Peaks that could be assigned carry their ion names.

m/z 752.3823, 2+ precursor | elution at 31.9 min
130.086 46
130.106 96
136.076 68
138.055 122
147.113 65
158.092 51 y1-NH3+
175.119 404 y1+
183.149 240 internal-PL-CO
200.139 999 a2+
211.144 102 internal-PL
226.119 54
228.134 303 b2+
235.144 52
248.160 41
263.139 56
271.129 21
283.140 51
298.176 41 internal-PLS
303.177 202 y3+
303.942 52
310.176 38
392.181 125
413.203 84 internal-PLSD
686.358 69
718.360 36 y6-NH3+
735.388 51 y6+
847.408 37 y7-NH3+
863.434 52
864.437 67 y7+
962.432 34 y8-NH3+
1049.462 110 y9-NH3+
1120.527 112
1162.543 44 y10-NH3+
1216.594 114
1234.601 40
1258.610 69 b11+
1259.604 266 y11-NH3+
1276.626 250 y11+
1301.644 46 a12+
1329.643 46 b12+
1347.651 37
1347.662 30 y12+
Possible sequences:
1. (cam)-VAPLSDEFREGAR, probable
Modifications: carbamidomethylation on the N-terminus | Molecular formula: C64H102N20O22 | Theoretical neutral mass: 1502.7478 Da | Precursor error: +1.5 ppm | Share of listed intensity explained: 73% | Bond coverage: 7 of 12 | From protein: Apolipoprotein A-I (APOA1, A0A3Q2KK07) | Residues: 120-132 | Protein's organism: Equus caballus | Neutral mass: 1502.750 Da

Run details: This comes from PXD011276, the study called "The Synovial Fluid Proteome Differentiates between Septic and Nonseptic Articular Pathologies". The sample analysed here came from Equus caballus. Experimental condition: material: synovial fluid; health: osteochondrosis; extract: ProteoMiner low-abundance protein enrichment, on-bead tryptic digest. Digestion enzyme: trypsin. MS used: Q Exactive.